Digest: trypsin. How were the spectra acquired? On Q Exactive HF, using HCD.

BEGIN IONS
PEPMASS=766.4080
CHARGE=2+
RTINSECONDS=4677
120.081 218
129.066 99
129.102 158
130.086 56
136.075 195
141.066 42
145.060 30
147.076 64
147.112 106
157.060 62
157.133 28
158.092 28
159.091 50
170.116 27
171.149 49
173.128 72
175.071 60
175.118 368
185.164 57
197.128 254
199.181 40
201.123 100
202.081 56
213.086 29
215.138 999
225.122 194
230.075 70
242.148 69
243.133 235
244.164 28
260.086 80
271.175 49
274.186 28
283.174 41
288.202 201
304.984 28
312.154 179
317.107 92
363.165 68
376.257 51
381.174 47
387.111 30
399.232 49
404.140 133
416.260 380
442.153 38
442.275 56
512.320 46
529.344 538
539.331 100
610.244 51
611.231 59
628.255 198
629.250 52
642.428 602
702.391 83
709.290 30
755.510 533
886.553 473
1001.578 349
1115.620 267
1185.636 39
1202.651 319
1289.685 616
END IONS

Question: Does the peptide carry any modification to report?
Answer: No.

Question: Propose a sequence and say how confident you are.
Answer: ELSSNDMLLLQLR
Certainty: 99%

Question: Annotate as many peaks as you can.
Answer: 215.138 = a2 | 1289.685 = y11 | 642.428 = y5 | 529.344 = y4 | 755.510 = y6 | 886.553 = y7 | 416.260 = y3 | 175.118 = y1 | 1001.578 = y8 | 1202.651 = y10 | 1115.620 = y9 | 243.133 = b2 | 288.202 = y2 | 628.255 = b6-H2O | 225.122 = b2-H2O | 312.154 = b3-H2O | 404.140 = internal-SSND | 201.123 = internal-LS | 317.107 = internal-SND | 173.128 = internal-LS-CO | 230.075 = internal-ND | 242.148 = internal-LQ | 147.076 = internal-SS-CO | 157.060 = internal-SS-H2O | 175.071 = internal-SS | 202.081 = internal-SN | 399.232 = y3-NH3 | 271.175 = y2-NH3 | 512.320 = y4-NH3 | 1185.636 = y10-NH3 | 158.092 = y1-NH3

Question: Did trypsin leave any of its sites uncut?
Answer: No site was missed.

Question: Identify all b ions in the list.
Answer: b2.

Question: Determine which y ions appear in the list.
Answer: y1, y2, y3, y4, y5, y6, y7, y8, y9, y10 and y11.

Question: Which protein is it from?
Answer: ARL14 effector protein (Arl14ep, Q8BIX3), residues 32 to 44.